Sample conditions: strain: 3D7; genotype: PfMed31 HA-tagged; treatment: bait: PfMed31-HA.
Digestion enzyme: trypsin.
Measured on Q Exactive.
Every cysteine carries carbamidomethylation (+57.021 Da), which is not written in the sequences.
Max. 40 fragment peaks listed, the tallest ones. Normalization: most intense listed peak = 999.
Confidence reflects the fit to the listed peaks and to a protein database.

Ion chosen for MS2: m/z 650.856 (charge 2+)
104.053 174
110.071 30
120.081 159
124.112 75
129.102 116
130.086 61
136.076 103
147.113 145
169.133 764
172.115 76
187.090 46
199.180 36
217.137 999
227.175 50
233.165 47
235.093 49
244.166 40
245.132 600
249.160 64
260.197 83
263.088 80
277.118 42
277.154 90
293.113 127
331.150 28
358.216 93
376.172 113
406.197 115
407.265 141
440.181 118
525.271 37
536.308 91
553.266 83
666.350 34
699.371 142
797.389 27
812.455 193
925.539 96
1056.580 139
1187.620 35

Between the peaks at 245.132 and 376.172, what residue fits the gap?
The residue matching the gap of 131.040 is methionine (M), residue mass 131.040.

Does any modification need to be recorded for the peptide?
Nope.

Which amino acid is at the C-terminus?
It is lysine (K).

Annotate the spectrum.
imm M: 104.053
imm F: 120.081
y1-H2O+: 129.102
y1-NH3+: 130.086
imm Y: 136.076
y1+: 147.113
internal IL-CO: 199.180
a2+: 217.137
internal IL: 227.175
internal MM-CO: 235.093
b2+: 245.132
internal LY-CO: 249.160
y2+: 260.197
internal MM: 263.088
internal EF: 277.118
internal LY: 277.154
internal YE: 293.113
internal MIL: 358.216
b3+: 376.172
internal LYE: 406.197
y3+: 407.265
internal YEF: 440.181
y4+: 536.308
internal LYEF: 553.266
y5+: 699.371
y6+: 812.455
y7+: 925.539
y8+: 1056.580
y9+: 1187.620

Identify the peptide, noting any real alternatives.
IMMILYEFIK - high, 99%

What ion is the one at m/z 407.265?
mz=407.265; ion=y3+; description=the last 3 residues (FIK), charge 1+

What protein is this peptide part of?
Uncharacterized protein (PF3D7_1363600, A0A5K1K954), residues 74 to 83.